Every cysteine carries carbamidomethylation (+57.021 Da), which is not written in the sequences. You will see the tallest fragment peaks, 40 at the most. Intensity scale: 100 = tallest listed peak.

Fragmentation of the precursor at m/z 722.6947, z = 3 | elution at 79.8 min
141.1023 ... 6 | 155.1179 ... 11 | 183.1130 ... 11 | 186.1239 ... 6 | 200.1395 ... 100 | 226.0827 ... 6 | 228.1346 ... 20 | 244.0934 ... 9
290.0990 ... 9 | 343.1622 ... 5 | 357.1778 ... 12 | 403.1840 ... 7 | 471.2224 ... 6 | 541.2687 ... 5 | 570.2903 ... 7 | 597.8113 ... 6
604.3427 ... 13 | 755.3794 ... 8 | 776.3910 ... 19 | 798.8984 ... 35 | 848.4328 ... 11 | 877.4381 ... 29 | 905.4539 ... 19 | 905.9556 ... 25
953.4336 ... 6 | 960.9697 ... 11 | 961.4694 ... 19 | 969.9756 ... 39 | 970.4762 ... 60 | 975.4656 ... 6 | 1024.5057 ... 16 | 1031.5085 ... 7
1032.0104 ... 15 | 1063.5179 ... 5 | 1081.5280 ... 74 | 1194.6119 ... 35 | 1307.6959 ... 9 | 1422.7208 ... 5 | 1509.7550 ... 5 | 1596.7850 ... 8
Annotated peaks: 604.3427 [y5]; 776.3910 [y7]; 877.4381 [y8]; 1024.5057 [y9]; 1081.5280 [y10]; 541.2687 [y10++]; 1194.6119 [y11]; 597.8113 [y11++]; 1307.6959 [y12]; 1422.7208 [y13]; 1509.7550 [y14]; 755.3794 [y14++]; 1596.7850 [y15]; 798.8984 [y15++]; 848.4328 [y16++]; 905.4539 [y17++]; 969.9756 [y18++]; 228.1346 [b2]; 357.1778 [b3]; 471.2224 [b4]; 570.2903 [b5]; 1063.5179 [y10-H2O]; 960.9697 [y18-H2O++]; 961.4694 [y18-NH3++]; 200.1395 [a2]; 226.0827 [int(EN-H2O)]; 244.0934 [int(EN)]; 290.0990 [int(SSD)]; 343.1622 [int(ENV)]; 403.1840 [int(SSDI)]; 905.9556 [y17++ 13C]; 970.4762 [y18++ 13C]
Candidate: NIENVSSDILGFTGDEATRK, 99%
PTMs: none | Molecular formula: C91H148N26O35 | Precursor error: +1.0 ppm | Species: Pisum sativum | Residues the ladder does not order: N1-I2, G14-D15, E16-K20

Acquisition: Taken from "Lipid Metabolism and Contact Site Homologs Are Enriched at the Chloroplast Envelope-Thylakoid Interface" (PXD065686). The biological source of the sample is Lathyrus oleraceus. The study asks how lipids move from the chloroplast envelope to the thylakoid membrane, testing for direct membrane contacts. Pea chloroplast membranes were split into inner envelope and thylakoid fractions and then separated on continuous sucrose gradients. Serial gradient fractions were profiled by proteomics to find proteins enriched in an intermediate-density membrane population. Conditions of this sample: material: chloroplast membrane fraction; extract: sucrose gradient membrane fraction, in-gel tryptic digest. Cleaved with trypsin. The data come from Orbitrap Eclipse.